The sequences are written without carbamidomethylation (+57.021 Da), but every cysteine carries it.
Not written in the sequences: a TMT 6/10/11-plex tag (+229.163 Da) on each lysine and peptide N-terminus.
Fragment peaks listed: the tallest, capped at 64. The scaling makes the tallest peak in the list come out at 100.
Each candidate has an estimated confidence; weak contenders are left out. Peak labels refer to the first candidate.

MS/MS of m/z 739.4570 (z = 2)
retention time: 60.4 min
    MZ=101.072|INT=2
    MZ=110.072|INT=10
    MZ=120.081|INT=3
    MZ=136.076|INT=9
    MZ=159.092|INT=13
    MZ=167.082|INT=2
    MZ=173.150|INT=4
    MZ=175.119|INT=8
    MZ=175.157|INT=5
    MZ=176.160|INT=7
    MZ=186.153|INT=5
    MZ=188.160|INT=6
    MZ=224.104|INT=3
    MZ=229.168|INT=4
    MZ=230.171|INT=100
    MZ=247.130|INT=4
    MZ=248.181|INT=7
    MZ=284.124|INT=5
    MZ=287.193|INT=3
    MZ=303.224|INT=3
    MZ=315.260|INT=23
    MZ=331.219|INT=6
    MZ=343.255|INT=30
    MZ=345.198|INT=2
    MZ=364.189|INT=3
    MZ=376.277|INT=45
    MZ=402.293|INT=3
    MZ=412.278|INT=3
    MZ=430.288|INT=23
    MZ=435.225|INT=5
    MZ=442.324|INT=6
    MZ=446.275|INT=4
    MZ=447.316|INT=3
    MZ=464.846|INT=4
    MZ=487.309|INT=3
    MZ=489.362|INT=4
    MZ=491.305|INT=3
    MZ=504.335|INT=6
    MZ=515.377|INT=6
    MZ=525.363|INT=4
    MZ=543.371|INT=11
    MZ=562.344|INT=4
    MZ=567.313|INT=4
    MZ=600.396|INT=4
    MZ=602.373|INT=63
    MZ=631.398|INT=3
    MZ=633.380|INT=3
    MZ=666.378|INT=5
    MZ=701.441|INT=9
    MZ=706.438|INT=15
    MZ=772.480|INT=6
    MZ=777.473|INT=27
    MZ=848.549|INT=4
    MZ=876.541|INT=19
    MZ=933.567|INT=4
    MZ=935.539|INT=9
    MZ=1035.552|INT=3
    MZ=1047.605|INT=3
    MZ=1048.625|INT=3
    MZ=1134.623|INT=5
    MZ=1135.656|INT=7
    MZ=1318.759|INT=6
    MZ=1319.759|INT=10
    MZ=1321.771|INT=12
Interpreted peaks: 376.277 (y1 +K); 602.373 (y3 +PE); 701.441 (y4 +V); 772.480 (y5 +A); 935.539 (y6 +Y); 1048.625 (y7 +I); 1135.656 (y8 +S); 343.255 (b1 +I); 430.288 (b2 +S); 543.371 (b3 +I); 706.438 (b4 +Y); 777.473 (b5 +A); 876.541 (b6 +V); 487.309 (y2-H2O); 412.278 (b2-H2O); 525.363 (b3-H2O); 315.260 (a1); 402.293 (a2); 515.377 (a3); 848.549 (a6); 364.189 (int. SIY); 435.225 (int. SIYA); 136.076 (Y immonium); 230.171 (tag ion)
ID: ISIYAVPEK
Estimated confidence: 99%
Alternative assignments: none
Mass error: +2.5 ppm | Bond coverage: 7 of 8 | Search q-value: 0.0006 | Source protein: Aminopeptidase (ERAP1, A0A669EBT5) | Position in protein: 323-331 | Organism: Oreochromis niloticus | Neutral mass: 1476.899 Da | Residues whose order the peaks leave open: P7-E8

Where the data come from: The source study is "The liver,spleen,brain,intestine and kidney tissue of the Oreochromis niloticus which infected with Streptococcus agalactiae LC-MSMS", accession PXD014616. Origin (species): Oreochromis niloticus niloticus. The sample: fraction: 5. Proteolysis was carried out with trypsin. Acquisition: HCD on Q Exactive.